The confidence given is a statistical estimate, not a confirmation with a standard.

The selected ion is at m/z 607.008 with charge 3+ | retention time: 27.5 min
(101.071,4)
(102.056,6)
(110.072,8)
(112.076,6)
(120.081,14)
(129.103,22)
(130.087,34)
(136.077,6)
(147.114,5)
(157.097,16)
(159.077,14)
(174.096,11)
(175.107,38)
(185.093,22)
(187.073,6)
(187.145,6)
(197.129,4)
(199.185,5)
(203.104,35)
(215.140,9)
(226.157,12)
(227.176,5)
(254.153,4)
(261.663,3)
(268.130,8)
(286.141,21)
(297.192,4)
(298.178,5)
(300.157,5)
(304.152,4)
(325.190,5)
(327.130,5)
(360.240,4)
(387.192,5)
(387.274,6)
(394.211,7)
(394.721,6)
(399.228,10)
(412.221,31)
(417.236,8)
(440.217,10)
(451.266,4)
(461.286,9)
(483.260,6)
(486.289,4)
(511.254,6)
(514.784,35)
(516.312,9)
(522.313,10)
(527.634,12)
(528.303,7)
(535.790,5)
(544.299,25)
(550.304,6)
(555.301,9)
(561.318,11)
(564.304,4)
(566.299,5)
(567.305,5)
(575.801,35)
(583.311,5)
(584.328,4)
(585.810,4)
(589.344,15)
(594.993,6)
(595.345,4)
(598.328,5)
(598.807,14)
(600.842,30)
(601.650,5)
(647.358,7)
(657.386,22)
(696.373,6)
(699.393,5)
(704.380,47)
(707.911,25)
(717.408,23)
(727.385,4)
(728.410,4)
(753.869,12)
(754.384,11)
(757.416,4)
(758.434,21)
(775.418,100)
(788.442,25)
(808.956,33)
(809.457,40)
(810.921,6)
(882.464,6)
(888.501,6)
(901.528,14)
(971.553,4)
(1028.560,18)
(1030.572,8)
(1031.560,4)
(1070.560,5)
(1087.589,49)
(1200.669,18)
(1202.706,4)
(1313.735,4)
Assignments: 147.114 (y1); 360.240 (y3); 461.286 (y4); 589.344 (y5); 717.408 (y6); 788.442 (y7); 394.721 (y7 2+); 901.528 (y8); 451.266 (y8 2+); 1030.572 (y9); 1087.589 (y10); 544.299 (y10 2+); 1200.669 (y11); 600.842 (y11 2+); 657.386 (y12 2+); 707.911 (y13 2+); 758.434 (y14 2+); 808.956 (y15 2+); 203.104 (b2); 304.152 (b3); 1031.560 (b10); 129.103 (y1-H2O); 130.087 (y1-NH3); 699.393 (y6-H2O); 1070.560 (y10-NH3); 535.790 (y10-NH3 2+); 185.093 (b2-H2O); 286.141 (b3-H2O); 387.192 (b4-H2O); 175.107 (a2); 159.077 (int(TG)); 187.073 (int(GE)); 187.145 (int(TL-CO)); 197.129 (int(TL-H2O)); 215.140 (int(TL)); 227.176 (int(LI)); 300.157 (int(IGE)); 417.236 (int(TTTL)); 101.071 (Imm-Q); 102.056 (Imm-E); 809.457 (y15 2+ isotope)
Rank 1: TTTTTLIGELAQQTGRK
Conf.: 99%
Chemical formula: C76H135N23O28
Calculated monoisotopic mass: 1817.9847 Da
Matched intensity: 51%
Bonds covered: 14 of 16
Measured neutral mass: 1818.002 Da
Order not shown by the fragments: G15-R16

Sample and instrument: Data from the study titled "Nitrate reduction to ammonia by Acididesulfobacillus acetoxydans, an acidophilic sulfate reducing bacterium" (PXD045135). The sample material stems from Acididesulfobacillus acetoxydans. Sample conditions: strain: DSM 29876; material: cells; medium: anoxic basal medium with glycerol and yeast extract; time: mid-exponential phase; treatment: sulfate as electron acceptor (20 mM sulfate). The peptides result from digestion with trypsin. The instrument in this experiment was Orbitrap Exploris 480; ions were fragmented by HCD.